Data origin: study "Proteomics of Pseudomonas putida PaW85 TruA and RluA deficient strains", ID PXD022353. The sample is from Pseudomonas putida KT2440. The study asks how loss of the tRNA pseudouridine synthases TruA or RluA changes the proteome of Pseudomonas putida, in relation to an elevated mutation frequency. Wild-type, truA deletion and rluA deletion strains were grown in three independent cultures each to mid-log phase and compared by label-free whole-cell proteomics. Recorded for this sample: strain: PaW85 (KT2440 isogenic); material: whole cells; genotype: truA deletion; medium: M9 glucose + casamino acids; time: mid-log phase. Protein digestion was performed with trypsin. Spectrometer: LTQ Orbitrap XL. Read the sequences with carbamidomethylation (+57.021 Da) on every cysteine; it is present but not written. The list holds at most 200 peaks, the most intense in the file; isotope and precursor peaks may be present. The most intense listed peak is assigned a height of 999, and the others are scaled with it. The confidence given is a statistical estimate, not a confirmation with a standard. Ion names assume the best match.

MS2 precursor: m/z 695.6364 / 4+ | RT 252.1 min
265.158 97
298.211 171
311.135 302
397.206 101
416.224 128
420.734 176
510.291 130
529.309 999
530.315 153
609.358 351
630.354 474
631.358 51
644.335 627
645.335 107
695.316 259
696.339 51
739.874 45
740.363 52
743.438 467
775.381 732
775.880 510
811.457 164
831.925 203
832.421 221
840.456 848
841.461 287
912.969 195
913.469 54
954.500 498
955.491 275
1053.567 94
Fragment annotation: 529.31 y4, 265.16 y4++, 630.35 y5 +T, 743.44 y6 +L, 811.46 y14++, 609.36 b6, 912.97 b17++, 397.21 internal-PEGL, 510.29 internal-PEGLL, 530.32 y4 13C, 631.36 y5 13C, 913.47 b17++ 13C
Top candidate: VPEGLLPFFGTPVHAFDLVLTPERK
Match confidence: 90%
Mods: none | Formula: C133H203N31O34 | Mass error: +2.0 ppm | Bond coverage: 6 of 24 | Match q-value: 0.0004 | Source protein: YcgL domain-containing protein PP_4590 (PP_4590, Q88E76) | Location: 29-53 | Order not fixed by the main ion series: V1-L6, P7-T11, P12-D17, L18-V19, P22-K25